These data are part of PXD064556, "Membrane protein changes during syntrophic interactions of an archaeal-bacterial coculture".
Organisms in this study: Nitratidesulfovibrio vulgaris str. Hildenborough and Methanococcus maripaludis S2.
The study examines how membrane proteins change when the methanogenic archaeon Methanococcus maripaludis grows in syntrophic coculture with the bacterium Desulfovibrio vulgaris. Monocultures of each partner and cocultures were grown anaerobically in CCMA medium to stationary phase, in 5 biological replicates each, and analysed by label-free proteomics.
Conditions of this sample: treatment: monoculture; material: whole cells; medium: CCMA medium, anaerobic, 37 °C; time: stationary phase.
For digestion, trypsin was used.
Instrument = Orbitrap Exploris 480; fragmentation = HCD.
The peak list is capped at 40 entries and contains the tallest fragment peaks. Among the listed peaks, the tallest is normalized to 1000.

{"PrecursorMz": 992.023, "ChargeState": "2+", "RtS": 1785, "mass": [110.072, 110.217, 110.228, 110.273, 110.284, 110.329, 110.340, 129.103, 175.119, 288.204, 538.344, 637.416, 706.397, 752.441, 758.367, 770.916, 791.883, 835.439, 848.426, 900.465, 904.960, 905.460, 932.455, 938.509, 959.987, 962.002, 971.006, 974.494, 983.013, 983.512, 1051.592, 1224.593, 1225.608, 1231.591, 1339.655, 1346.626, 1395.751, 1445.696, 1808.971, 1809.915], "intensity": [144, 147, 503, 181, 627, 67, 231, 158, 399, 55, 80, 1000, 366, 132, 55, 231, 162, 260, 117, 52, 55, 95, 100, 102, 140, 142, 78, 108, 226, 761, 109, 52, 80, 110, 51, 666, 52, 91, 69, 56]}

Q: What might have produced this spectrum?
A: LAEEEGFRLGEDVHLLR (confident)

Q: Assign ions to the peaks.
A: 110.072 is imm(H), 175.119 is y1, 288.204 is y2, 538.344 is y4, 637.416 is y5, 706.397 is y12(2+), 752.441 is y6, 770.916 is y13(2+), 791.883 is b14(2+), 835.439 is y14(2+), 848.426 is b15(2+), 904.960 is b16(2+), 905.460 is b16(2+) M+1, 932.455 is b8, 938.509 is y8, 983.013 is precursor-H2O(2+), 983.512 is precursor-NH3(2+), 1051.592 is y9, 1231.591 is b11, 1346.626 is b12, 1445.696 is b13

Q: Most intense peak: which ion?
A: That's y5 at m/z 637.416, in other words the last 5 residues (VHLLR), charge 1+.

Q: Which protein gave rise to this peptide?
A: Ribonuclease J (rnj, Q6M173, Methanococcus maripaludis), residues 421 to 437.

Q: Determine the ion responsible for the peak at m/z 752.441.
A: Ion: y6. m/z: 752.441. Corresponds to the last 6 residues (DVHLLR), charge 1+.